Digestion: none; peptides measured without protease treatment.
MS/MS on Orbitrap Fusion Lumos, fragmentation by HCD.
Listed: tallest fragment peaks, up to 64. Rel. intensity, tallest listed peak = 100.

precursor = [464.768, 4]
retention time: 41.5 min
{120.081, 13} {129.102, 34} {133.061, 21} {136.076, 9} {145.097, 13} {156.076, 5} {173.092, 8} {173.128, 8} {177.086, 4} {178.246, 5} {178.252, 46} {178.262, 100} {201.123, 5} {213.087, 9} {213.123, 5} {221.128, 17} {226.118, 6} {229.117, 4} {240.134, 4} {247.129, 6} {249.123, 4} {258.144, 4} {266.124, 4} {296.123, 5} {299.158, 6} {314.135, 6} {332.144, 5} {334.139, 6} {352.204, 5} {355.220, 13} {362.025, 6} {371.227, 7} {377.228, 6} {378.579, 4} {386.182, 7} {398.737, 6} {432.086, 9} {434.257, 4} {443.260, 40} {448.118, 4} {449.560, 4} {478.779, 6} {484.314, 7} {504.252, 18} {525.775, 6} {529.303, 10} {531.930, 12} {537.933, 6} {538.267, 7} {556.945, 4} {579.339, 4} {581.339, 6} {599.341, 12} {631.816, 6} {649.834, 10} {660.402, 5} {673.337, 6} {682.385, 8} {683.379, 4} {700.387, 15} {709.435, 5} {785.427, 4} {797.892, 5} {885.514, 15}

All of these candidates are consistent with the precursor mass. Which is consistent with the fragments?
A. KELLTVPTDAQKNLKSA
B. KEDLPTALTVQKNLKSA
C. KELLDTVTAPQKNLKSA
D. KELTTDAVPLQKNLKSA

C (KELLDTVTAPQKNLKSA). Series b and y, matched ions: 5 for A, 3 for B, 11 for C and 4 for D.

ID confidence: near certain, 99%
Labelled peaks:
- y2, 177.09
- y4-NH3^2+, 201.12
- b2-H2O, 240.13
- b2, 258.14
- b3, 371.23
- y8-H2O^2+, 434.26
- y8^2+, 443.26
- y9^2+, 478.78
- b4, 484.31
- y10^2+, 529.30
- internal PQKNL, 581.34
- b5, 599.34
- y6, 660.40
- b6, 700.39
- internal PQKNLK, 709.44
- y8, 885.51